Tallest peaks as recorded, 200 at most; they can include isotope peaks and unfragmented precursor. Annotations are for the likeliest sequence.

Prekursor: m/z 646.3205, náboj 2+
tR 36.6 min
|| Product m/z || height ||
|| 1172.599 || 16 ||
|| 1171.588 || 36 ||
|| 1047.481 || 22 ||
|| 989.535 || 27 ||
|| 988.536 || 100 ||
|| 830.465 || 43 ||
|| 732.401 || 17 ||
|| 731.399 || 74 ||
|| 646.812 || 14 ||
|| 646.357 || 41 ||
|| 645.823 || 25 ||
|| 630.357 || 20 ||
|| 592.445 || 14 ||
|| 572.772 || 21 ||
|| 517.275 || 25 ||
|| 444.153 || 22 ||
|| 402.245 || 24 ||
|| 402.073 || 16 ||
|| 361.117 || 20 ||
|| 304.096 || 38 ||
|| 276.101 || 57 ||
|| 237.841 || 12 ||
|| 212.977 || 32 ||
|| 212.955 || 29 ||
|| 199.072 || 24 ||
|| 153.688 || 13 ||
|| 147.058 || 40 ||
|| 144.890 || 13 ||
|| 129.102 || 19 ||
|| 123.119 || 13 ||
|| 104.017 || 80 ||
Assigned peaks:
- 402.245: y3 +QVR
- 517.275: y4 +D
- 630.357: y5 +L
- 731.399: y6 +T
- 830.465: y7 +V
- 988.536: y9 +GT
- 304.096: b2 +C[Propionamide]E
- 361.117: b3 +G
- 444.153: b4-H2O
- 147.058: a1
- 276.101: a2
- 732.401: y6+i
- 989.535: y9+i
Best candidate: C[Propionamide]EGTVTLDQVR, almost certain, 99%
Precursor error: +2.0 ppm
Matched intensity: 54%
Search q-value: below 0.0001
Source protein: Cathelicidin-1 (CATHL1, P22226)
Location: 107-117
Species: Bos taurus
Measured neutral mass: 1290.626 Da

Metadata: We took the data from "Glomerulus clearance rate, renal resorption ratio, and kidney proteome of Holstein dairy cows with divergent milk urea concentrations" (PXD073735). The material is from Bos taurus. Experimental condition: strain: German Holstein; material: kidney cortex and medulla; medium: total mixed ration, 15% crude protein. Proteolysis was carried out with trypsin. Recorded on Q Exactive HF.